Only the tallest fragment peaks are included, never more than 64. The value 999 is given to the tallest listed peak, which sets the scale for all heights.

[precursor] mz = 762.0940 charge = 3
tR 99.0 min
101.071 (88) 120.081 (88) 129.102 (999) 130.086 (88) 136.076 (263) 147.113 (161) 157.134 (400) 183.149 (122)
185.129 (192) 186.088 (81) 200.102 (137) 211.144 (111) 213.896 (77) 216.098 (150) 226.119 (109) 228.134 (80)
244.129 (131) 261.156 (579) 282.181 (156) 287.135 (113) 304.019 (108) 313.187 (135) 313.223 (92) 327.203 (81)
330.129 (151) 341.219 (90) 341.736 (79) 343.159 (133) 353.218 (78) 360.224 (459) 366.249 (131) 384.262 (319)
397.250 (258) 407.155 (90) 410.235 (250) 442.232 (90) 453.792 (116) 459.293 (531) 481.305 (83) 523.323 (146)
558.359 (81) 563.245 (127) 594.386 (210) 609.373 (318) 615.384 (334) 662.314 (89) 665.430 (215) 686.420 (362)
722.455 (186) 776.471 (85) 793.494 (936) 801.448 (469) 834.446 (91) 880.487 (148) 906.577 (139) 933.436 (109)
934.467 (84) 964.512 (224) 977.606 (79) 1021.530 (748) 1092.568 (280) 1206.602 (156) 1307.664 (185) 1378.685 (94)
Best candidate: AIKAPLAQIATNAGYDAGVVVNK (firm, 99%)
PTMs: none | Chemical formula: C102H170N28O31 | Calculated mass: 2283.2587 Da | Precursor error: +0.7 ppm | Bonds covered: 19 of 22 | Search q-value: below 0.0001 | Precursor neutral mass: 2283.260 Da | Stretches of unproven order: A1-I2, P5-A7
Explained peaks: imm(Q) = 101.071; y1-H2O = 129.102; y1-NH3 = 130.086; imm(Y) = 136.076; y1 = 147.113; a2 = 157.134; int(PL-CO) = 183.149; b2 = 185.129; int(NA) = 186.088; int(AQ) = 200.102; int(PL) = 211.144; int(TN) = 216.098; int(AGV) = 228.134; y2-NH3 = 244.129; y2 = 261.156; int(APL) = 282.181; int(ATN) = 287.135; int(LAQ) = 313.187; b3 = 313.223; int(AGVV) = 327.203; int(DAGV) = 343.159; int(APLA) = 353.218; y3 = 360.224; b4-H2O = 366.249; b4 = 384.262; b8++ = 397.250; int(AGYD) = 407.155; b9++ = 453.792; y4 = 459.293; int(PLAQI) = 523.323; y5 = 558.359; y6 = 615.384; b7 = 665.430; y7 = 686.420; b8-NH3 = 776.471; b8 = 793.494; y8 = 801.448; b9 = 906.577; y9 = 964.512; b10 = 977.606; y10 = 1021.530; y11 = 1092.568; y12 = 1206.602; y13 = 1307.664; y14 = 1378.685

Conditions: The analysed material came from Helicobacter cinaedi CCUG 18818 = ATCC BAA-847. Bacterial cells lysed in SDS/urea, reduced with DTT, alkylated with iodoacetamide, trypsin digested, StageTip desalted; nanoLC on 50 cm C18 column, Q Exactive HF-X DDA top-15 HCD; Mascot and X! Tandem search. Recorded for this sample: strain: ATCC BAA-847. Enzyme: trypsin.